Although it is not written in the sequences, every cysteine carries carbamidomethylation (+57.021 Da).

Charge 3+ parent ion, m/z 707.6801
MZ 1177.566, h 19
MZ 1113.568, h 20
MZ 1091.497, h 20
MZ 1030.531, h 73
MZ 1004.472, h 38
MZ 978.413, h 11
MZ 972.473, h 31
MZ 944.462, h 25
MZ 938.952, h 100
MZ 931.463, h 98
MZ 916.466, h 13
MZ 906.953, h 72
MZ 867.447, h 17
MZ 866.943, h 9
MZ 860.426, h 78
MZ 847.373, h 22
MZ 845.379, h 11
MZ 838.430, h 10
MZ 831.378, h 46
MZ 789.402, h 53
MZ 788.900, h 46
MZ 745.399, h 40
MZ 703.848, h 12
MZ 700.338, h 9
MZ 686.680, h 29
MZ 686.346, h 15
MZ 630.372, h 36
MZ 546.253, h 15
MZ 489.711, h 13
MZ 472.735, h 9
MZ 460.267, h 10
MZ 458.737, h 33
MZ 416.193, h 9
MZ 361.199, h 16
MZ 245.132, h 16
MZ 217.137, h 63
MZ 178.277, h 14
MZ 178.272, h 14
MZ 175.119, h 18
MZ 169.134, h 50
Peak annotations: 175.119 is y1; 217.137 is a2; 245.132 is b2; 361.199 is y2; 416.193 is b7^2; 460.267 is y3; 472.735 is b8^2; 546.253 is b9^2; 630.372 is y4; 686.346 is p-CH4SO^3; 686.680 is p-CH4SO^3+i; 745.399 is y5; 831.378 is b7; 860.426 is y6; 906.953 is y15-CH4SO^2; 916.466 is a8; 931.463 is y7; 938.952 is y15^2; 944.462 is b8; 972.473 is y16-CH4SO^2; 1004.472 is y16^2; 1030.531 is y8; 1091.497 is b9; 1113.568 is y9-CH4SO; 1177.566 is y9
Ranked matches:
1) IMSDRNNLM(+15.99)VADDK(+42.01)VWR: 90%
Monoisotopic mass: 2120.0143 Da; Cleavages seen: 12 of 16; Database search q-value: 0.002; Protein's organism: Saccharomyces cerevisiae; Precursor neutral mass: 2120.018 Da

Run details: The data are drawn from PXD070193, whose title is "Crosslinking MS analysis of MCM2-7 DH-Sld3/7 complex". The sample comes from Saccharomyces cerevisiae. Sample details: run type: fraction series; material: purified MCM2-7 double hexamer-Sld3/Sld7 protein complex; treatment: BS3 crosslinking; dose: 5 mM BS3; extract: tryptic peptides, size exclusion enriched crosslinked peptides; fraction: SEC fraction 9. Digestion: trypsin. Instrument = Orbitrap Fusion Lumos.